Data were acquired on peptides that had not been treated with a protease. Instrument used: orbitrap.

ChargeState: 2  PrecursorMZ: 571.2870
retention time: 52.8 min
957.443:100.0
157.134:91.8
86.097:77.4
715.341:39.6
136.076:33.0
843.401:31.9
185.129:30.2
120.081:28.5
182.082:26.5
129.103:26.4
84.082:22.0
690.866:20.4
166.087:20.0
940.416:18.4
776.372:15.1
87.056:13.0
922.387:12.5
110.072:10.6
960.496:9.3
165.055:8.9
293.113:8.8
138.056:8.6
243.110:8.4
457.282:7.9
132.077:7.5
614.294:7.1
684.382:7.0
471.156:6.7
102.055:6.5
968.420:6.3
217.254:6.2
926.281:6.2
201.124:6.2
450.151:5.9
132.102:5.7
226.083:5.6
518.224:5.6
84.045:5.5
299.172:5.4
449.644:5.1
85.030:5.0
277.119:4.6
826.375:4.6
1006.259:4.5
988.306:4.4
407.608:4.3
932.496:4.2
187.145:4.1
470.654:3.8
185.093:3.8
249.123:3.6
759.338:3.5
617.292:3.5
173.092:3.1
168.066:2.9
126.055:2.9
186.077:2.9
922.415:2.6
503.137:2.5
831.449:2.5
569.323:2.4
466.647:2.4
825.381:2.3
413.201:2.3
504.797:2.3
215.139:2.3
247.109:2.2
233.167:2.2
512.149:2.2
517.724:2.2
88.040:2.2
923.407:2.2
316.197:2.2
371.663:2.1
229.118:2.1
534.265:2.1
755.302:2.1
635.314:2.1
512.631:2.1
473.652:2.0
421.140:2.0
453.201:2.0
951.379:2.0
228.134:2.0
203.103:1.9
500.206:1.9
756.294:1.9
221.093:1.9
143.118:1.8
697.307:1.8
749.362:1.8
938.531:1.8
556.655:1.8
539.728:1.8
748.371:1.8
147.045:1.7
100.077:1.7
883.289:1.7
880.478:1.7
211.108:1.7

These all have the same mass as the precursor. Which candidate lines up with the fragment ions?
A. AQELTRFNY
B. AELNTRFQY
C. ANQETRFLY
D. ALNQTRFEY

ALNQTRFEY, candidate D.

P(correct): 0.99
Identified fragments:
- 84.045: imm E-H2O
- 86.097: imm L/I
- 87.056: imm N
- 102.055: imm E
- 120.081: imm F
- 136.076: imm Y
- 157.134: a2
- 182.082: y1
- 185.129: b2
- 228.134: LN internal
- 243.110: NQ internal
- 249.123: FE-CO internal
- 277.119: FE internal
- 293.113: y2-H2O
- 299.172: b3
- 413.201: y6-H2O²⁺
- 534.265: TRFE internal
- 614.294: y4
- 684.382: b6
- 715.341: y5
- 826.375: y6-NH3
- 831.449: b7
- 843.401: y6
- 932.496: a8
- 940.416: y7-NH3
- 957.443: y7
- 960.496: b8